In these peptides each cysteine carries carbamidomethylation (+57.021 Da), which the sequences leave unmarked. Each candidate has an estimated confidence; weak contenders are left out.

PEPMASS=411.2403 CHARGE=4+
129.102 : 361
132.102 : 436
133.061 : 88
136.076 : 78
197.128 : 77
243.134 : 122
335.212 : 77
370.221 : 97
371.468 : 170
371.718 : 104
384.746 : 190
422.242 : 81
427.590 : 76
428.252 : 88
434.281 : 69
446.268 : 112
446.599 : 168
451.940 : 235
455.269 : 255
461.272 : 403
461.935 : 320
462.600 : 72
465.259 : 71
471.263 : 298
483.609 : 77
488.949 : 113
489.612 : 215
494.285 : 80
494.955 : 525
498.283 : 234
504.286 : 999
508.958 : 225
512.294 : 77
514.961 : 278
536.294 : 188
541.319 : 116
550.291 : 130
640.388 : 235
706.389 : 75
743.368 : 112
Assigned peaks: a2 (129.102); y1 (132.102); y2-H2O (243.134); b7²⁺ (384.746); b11³⁺ (427.590); b8²⁺ (434.281); b12³⁺ (461.272); b5-H2O (494.285); b13³⁺ (504.286); b5 (512.294); y13³⁺ (514.961); b6 (640.388)
Call: VGRAQKKVERQTEL
How sure: very strong
Calculated mass: 1640.9322 Da
Mass error: -0.1 ppm
Share of listed intensity explained: 43%
Bond coverage: 8 of 13
Order not shown by the fragments: G2-Q5, E9-Q11

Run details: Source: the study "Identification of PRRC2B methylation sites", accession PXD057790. The sample analysed here came from Homo sapiens. Recorded for this sample: strain: HEK 293T; extract: chymotrypsin digest. The protein sample was treated with chymotrypsin for digestion. Instrument used: Q Exactive. Fragmentation used: HCD.